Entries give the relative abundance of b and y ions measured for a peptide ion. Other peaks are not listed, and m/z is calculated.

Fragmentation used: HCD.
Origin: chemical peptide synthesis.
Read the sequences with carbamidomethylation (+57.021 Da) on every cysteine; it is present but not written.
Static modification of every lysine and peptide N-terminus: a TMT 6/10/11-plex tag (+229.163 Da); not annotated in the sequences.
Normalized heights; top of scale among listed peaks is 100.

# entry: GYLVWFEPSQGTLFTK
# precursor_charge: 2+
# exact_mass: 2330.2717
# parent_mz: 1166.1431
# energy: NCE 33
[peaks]
287.19[8%] b1
376.28[25%] y1
450.26[30%] b2
477.32[26%] y2
563.34[68%] b3
604.35[4%] y9^2
624.39[24%] y3
662.41[100%] b4
737.48[9%] y4
838.52[4%] y5
848.49[37%] b5
895.55[13%] y6
995.56[21%] b6
1023.60[4%] y7
1110.64[4%] y8
1124.60[41%] b7
1207.69[48%] y9
1221.65[1%] b8
1308.68[1%] b9
1336.73[12%] y10
1436.74[1%] b10
1483.80[11%] y11
1669.88[9%] y12
1768.95[2%] y13

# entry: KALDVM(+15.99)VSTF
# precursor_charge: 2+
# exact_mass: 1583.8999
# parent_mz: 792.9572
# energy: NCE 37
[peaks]
166.09[9%] y1
267.13[9%] y2
493.33[75%] b5^2
566.84[100%] b6^2
587.43[10%] b1
616.38[21%] b7^2
658.47[6%] b2
659.89[13%] b8^2
771.55[6%] b3
886.58[41%] b4
985.64[19%] b5
1132.68[7%] b6
1231.75[1%] b7

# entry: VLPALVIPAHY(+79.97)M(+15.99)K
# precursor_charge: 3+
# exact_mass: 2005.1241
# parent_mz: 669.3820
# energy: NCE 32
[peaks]
329.24[8%] b1
376.28[5%] y1
442.32[19%] b2
452.20[23%] y4^2
487.72[4%] y5^2
523.31[4%] y2
536.25[100%] y6^2
592.79[13%] y7^2
610.41[13%] b4
620.90[4%] b10^2
723.50[33%] b5
742.42[3%] b11^2
766.34[7%] y3
782.91[3%] y11^2
822.57[39%] b6
903.40[3%] y4
935.65[28%] b7
974.44[2%] y5
1071.49[15%] y6
1103.74[3%] b9

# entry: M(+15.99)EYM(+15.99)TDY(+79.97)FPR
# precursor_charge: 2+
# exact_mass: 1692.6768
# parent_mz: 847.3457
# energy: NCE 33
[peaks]
175.12[24%] y1
272.17[28%] y2
377.21[13%] b1
419.24[8%] y3
506.25[13%] b2
662.27[100%] y4
669.31[10%] b3
777.30[13%] y5
816.35[12%] b4
878.34[14%] y6
1025.38[4%] y7
1032.42[12%] b6
1188.44[6%] y8
1317.49[4%] y9
1422.52[5%] b8

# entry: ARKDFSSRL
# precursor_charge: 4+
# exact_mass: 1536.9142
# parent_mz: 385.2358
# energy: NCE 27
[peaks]
229.16[1%] b2^2
310.54[100%] b4^3
375.24[3%] y3
462.27[8%] y4
609.34[17%] y5

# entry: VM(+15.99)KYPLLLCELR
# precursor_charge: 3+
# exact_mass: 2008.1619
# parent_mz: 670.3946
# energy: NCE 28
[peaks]
175.12[22%] y1
288.20[100%] y2
329.24[14%] b1
417.27[9%] b3^2
498.80[52%] b4^2
507.29[4%] y8^2
547.33[3%] b5^2
577.28[3%] y4
603.87[21%] b6^2
660.41[20%] b7^2
690.36[5%] y5
716.95[14%] b8^2
767.45[4%] y10^2
796.97[7%] b9^2
803.44[4%] y6
840.97[6%] y11^2
861.49[54%] b10^2
918.03[11%] b11^2
1013.58[14%] y8
1176.64[2%] y9

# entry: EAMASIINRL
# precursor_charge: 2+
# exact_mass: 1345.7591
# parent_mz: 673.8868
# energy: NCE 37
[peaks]
288.20[12%] y2
359.21[93%] b1
402.25[28%] y3
430.25[46%] b2
515.33[11%] y4
561.29[45%] b3
608.34[58%] b9^2
628.41[6%] y5
632.33[48%] b4
715.45[17%] y6
719.36[100%] b5
786.48[23%] y7
832.44[71%] b6
917.52[24%] y8
945.53[28%] b7
988.56[51%] y9
1059.57[11%] b8

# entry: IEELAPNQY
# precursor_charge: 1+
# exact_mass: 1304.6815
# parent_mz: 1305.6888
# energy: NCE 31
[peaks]
343.25[12%] b1
472.30[16%] b2
521.24[9%] y4
592.27[2%] y5
601.34[62%] b3
714.42[88%] b4
785.46[100%] b5
882.51[3%] b6
996.56[6%] b7
1124.61[8%] b8

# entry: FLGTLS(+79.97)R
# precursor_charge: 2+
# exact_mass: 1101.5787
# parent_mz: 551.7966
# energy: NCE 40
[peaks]
175.12[49%] y1
377.24[100%] b1
490.32[53%] b2
547.34[71%] b3
648.39[90%] b4
761.48[13%] b5

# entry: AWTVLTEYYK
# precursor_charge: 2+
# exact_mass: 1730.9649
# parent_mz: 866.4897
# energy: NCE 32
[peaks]
301.21[69%] b1
376.28[100%] y1
487.29[41%] b2
539.34[41%] y2
588.33[58%] b3
687.40[66%] b4
702.40[47%] y3
800.49[39%] b5
831.45[27%] y4
901.53[26%] b6
932.49[56%] y5
1030.58[31%] b7
1045.58[64%] y6
1144.65[26%] y7
1193.64[20%] b8
1245.69[32%] y8
1356.70[17%] b9
1431.77[19%] y9

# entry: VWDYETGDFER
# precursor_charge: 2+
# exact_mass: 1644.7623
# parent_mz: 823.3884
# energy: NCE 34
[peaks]
175.12[57%] y1
304.16[5%] y2
329.24[76%] b1
451.23[100%] y3
515.32[16%] b2
566.26[3%] y4
623.28[6%] y5
630.34[78%] b3
724.33[24%] y6
793.41[15%] b4
853.37[6%] y7
922.45[23%] b5
1016.43[53%] y8
1023.50[5%] b6
1080.52[3%] b7
1131.46[12%] y9
1195.55[37%] b8
1317.54[38%] y10
1342.62[4%] b9
1471.66[9%] b10

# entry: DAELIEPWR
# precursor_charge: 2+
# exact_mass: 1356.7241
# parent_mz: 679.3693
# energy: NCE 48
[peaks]
175.12[51%] y1
345.20[33%] b1
361.20[4%] y2
416.23[21%] b2
458.25[41%] y3
545.28[100%] b3
587.29[3%] y4
658.36[58%] b4
700.38[2%] y5
771.45[12%] b5
813.46[5%] y6
900.49[4%] b6
1013.54[8%] y8

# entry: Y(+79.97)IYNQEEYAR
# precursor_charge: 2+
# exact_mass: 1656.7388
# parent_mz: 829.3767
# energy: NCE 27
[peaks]
175.12[100%] y1
246.16[25%] y2
409.22[93%] y3
473.20[55%] b1
538.26[78%] y4
586.28[44%] b2
667.30[27%] y5
749.35[31%] b3
795.36[28%] y6
863.39[39%] b4
1072.47[29%] y8
1120.49[48%] b6
1185.55[30%] y9
1249.53[56%] b7
1412.60[19%] b8
1483.63[25%] b9